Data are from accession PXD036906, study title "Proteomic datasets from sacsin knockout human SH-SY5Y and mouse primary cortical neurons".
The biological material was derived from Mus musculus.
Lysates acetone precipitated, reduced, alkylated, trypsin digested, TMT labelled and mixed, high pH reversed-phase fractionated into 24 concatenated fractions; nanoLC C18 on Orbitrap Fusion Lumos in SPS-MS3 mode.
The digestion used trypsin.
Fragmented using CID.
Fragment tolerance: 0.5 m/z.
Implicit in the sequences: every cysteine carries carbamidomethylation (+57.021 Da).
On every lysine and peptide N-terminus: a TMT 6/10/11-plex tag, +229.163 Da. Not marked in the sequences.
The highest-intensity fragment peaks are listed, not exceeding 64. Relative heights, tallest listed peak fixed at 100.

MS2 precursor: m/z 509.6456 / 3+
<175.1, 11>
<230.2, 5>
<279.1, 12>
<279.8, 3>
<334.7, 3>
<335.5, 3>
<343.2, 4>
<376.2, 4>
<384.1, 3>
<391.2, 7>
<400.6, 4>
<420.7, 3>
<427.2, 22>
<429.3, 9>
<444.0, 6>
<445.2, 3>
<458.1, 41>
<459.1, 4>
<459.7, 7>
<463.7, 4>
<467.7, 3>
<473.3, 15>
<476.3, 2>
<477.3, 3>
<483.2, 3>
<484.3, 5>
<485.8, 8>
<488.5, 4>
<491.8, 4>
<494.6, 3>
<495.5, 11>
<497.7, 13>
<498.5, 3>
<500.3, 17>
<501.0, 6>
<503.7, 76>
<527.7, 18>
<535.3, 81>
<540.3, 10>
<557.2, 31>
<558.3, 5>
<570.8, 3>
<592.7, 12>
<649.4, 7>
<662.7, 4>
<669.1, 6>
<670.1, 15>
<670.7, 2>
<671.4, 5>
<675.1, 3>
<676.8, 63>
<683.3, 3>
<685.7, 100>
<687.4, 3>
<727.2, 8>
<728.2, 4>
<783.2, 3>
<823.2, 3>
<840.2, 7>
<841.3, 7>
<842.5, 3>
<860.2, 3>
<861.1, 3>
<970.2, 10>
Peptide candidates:
1) IDVIGNEILRR | firm, 99%
Mods: only the fixed ones
Theoretical neutral mass: 1525.9143 Da
Precursor error: +0.4 ppm
Intensity explained: 58%
Cleavages seen: 6 of 10
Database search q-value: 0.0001
Protein match: CAP-Gly domain-containing linker protein 3 (Clip3, B9EHT4)
Protein positions: 96-106
Species: Mus musculus
Observed mass: 1525.915 Da
Residues whose order the peaks leave open: V3-I4, N6-I8, L9-R10
Labelled peaks: 175.1: y1 | 279.1: y4++ or b3++ | 343.2: b1 | 400.6: y6++ | 427.2: y3-NH3 | 429.3: y7++ | 444.0: y3 | 445.2: y3 isotope | 458.1: b2 | 459.1: b2 isotope | 485.8: y8++ or b7++ | 503.7: prec-H2O+++ | 535.3: y9++ | 540.3: y4-NH3 or b3-NH3 | 557.2: y4 or b3 | 592.7: y10++ | 670.1: b4 | 676.8: b10++ | 727.2: b5 | 728.2: b5 isotope | 970.2: y8 or b7